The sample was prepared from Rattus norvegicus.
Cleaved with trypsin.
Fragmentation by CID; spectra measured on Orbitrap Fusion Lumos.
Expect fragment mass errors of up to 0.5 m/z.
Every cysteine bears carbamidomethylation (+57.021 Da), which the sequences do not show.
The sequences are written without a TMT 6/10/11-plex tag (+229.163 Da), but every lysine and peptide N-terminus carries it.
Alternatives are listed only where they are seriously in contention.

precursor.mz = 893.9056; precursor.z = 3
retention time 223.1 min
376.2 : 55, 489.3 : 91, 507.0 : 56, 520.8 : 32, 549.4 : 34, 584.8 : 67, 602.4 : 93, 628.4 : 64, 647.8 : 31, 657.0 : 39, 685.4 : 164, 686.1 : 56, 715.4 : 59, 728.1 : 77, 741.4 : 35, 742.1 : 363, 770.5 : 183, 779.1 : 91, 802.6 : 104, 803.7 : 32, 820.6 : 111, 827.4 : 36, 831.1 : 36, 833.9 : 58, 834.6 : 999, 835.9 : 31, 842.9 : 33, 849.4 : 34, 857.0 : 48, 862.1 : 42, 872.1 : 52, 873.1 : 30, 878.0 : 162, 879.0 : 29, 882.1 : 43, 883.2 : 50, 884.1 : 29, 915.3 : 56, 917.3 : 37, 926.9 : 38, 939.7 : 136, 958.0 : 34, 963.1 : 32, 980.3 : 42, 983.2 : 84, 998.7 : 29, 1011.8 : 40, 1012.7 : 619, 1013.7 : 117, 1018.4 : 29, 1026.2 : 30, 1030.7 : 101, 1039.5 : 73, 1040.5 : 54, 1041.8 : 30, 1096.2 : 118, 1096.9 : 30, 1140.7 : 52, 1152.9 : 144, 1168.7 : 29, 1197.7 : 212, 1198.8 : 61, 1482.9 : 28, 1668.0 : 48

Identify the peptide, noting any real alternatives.
AKVAVLGASGGIGQPLSLLLK
Chance of being right: 99%

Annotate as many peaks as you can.
| m/z | ion |
|---|---|
| 376.2 | y1+ |
| 489.3 | y2+ |
| 507.0 | y7++ |
| 549.4 | b7++ |
| 602.4 | y3+ |
| 628.4 | b9++ |
| 657.0 | b10++ |
| 685.4 | b11++ |
| 715.4 | y4+ |
| 742.1 | b12++ |
| 770.5 | b13++ |
| 802.6 | y5+ |
| 803.7 | y5+ isotope |
| 820.6 | y15++ |
| 834.6 | b14++ |
| 883.2 | b15++ |
| 939.7 | b16++ |
| 983.2 | b17++ |
| 1011.8 | y19++ |
| 1012.7 | y7+ |
| 1013.7 | y7+ isotope |
| 1030.7 | b18-H2O++ |
| 1039.5 | b18++ |
| 1096.2 | b19++ |
| 1140.7 | y8+ |
| 1152.9 | b20++ |
| 1168.7 | b8+ |
| 1197.7 | y9+ |
| 1198.8 | y9+ isotope |
| 1482.9 | b12+ |
| 1668.0 | b14+ |

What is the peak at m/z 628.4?
What appears at m/z 628.4 is b9++, namely the first 9 residues (AKVAVLGAS), charge 2+.

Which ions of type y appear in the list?
y1, y2, y3, y4, y5, y7, y8, y9, y15 and y19.